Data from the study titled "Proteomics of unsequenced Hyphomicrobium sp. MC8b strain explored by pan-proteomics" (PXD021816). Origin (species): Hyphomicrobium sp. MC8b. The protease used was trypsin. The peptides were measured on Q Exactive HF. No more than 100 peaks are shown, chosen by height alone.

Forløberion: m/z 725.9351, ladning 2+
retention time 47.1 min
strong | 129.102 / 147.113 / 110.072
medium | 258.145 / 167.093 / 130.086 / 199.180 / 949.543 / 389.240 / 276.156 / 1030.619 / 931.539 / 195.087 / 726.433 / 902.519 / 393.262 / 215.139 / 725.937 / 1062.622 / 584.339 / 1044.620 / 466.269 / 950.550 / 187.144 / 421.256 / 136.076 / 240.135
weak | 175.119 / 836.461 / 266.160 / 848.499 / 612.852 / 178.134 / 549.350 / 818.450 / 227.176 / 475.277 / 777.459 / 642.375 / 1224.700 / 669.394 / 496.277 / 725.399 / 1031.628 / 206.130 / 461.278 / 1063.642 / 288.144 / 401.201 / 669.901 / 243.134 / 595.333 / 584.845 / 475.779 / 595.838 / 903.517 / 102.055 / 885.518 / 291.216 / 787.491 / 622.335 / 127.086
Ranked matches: no confident match